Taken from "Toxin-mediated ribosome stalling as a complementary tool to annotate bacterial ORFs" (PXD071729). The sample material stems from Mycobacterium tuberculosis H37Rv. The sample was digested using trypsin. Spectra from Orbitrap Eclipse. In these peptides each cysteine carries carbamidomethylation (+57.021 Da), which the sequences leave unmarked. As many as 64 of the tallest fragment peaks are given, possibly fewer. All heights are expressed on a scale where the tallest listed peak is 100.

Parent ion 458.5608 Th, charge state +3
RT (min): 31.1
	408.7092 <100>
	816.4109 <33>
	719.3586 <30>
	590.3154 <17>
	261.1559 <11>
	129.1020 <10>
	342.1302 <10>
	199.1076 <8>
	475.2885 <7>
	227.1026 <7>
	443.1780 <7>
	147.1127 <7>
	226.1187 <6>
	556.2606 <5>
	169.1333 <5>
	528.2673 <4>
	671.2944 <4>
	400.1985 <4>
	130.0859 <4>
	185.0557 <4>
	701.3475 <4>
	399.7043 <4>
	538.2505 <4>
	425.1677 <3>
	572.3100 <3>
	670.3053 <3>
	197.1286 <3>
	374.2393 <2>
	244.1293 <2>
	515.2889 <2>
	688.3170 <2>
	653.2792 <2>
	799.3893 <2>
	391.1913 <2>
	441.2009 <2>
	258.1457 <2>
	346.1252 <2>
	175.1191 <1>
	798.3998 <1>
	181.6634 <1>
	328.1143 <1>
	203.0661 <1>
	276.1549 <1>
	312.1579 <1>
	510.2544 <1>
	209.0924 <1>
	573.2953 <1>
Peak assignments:
ion	m/z
y1 +K	147.1127
y2 +E	276.1549
y9^2	515.2889
y10^2 +N	572.3100
y1-H2O	129.1020
y1-NH3	130.0859
y2-H2O	258.1457
a2	203.0661
ID: DDNLRPNSSVEK (confidence 0.90)
PTMs: none
Elemental formula: C55H92N18O23
Calculated mass: 1372.6583 Da
Error: +1.7 ppm
Bond coverage: 4 of 11
Taxon: Mycobacterium tuberculosis
Measured neutral mass: 1372.661 Da
Order not fixed by the main ion series: L4-V10
Probable co-eluting peptide: VPEDTLNK/2 at m/z 458.24, with b2 197.1286, y2 261.1559, y3 374.2393, b4 441.2009, y4 475.2885, y5 590.3154, y6 719.3586, y7 816.4109